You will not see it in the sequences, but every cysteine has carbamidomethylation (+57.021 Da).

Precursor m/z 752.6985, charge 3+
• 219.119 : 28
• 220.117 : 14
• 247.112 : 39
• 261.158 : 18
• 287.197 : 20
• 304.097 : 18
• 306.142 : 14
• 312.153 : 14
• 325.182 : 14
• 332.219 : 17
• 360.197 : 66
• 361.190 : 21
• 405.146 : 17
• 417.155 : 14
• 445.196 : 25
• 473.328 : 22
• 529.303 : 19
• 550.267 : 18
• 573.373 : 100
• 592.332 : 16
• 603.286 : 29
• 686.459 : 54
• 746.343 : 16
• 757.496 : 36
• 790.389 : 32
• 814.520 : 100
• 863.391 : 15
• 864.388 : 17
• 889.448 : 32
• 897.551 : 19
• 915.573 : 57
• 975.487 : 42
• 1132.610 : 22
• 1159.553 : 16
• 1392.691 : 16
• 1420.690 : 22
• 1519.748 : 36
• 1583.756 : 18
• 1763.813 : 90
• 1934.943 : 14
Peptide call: MDGTPTLFLNNYVCQQLNK
Certainty: 0.90
Alternative assignments: n/a
Modifications: only the fixed ones | Formula: C98H154N26O31S2 | Theoretical neutral mass: 2255.0715 Da | Precursor mass error: +1.0 ppm | Matched intensity: 12% | Bond coverage: 6 of 18 | Protein match: Carnitine O-acetyltransferase, mitochondrial (CAT2, P32796) | Protein's organism: Saccharomyces cerevisiae | Residues the ladder does not order: M1-G3, P5-F8, L9-Y12, C14-L17, N18-K19
Assigned peaks: y6+ = 790.389; y7+ = 889.448; y2+ = 261.158; b3+ = 304.097; b4+ = 405.146; b8+ = 863.391; y16-H2O+ = 1934.943

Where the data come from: The sample was taken from Saccharomyces cerevisiae. Recorded for this sample: material: mitochondria. Enzyme: trypsin. Measurements were performed with impact II as the instrument. Fragment peaks have been charge-reduced to 1+ wherever their charge could be determined.